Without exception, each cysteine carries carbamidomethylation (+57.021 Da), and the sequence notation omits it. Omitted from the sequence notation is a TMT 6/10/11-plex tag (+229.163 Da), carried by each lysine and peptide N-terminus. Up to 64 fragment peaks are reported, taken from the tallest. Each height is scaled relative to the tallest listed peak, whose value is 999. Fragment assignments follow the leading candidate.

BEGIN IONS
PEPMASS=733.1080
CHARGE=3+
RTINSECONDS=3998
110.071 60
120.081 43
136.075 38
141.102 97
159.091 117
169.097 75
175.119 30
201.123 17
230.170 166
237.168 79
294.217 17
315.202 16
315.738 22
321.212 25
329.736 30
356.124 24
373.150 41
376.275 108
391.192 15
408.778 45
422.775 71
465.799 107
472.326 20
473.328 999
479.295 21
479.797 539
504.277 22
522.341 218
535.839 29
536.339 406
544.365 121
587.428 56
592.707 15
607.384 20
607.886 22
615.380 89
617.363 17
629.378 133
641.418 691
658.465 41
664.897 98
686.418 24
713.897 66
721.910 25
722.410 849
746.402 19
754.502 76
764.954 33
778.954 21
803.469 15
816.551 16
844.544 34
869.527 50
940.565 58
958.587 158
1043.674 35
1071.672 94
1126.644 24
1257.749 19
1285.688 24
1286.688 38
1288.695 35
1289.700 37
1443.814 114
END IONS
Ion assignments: 376.275 is y1 +K; 473.328 is y2 +P; 237.168 is y2^2+; 544.365 is y3 +A; 641.418 is y4 +P; 321.212 is y4^2+; 754.502 is y5 +I; 869.527 is y6 +D; 940.565 is y7 +A; 1126.644 is y8 +W; 587.428 is b1 +K; 294.217 is b1^2+; 658.465 is b2 +A; 329.736 is b2^2+; 844.544 is b3 +W; 422.775 is b3^2+; 958.587 is b4 +N; 479.797 is b4^2+; 1071.672 is b5 +I; 536.339 is b5^2+; 1257.749 is b6 +W; 629.378 is b6^2+; 664.897 is b7^2+ +A; 1443.814 is b8 +D; 722.410 is b8^2+; 778.954 is b9^2+ +I; 713.897 is b8-NH3^2+; 816.551 is a3; 1043.674 is a5; 141.102 is int PA-CO; 169.097 is int PA; 373.150 is int WAD; 159.091 is imm(W); 230.170 is cleaved tag
Leading candidate: KAWNIWADIPAPK
Conf.: 0.99
Not ruled out: n/a
Mods: only the fixed ones | Formula: C97[13C]12H168N21[15N]3O23 | Calculated monoisotopic mass: 2196.3028 Da | Explained intensity: 83% | Cleavages seen: 12 of 12 | Protein match: Alpha-aminoadipic semialdehyde dehydrogenase (Aldh7a1, Q9DBF1) | Protein positions: 97-109

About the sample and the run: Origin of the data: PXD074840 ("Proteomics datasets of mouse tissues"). Sample organism: Mus musculus. Sample details: strain: C57BL/6N; sex: male and female mixed in TMT set. The proteins had been digested by trypsin. Fragmentation: HCD; instrument: Orbitrap Exploris 240.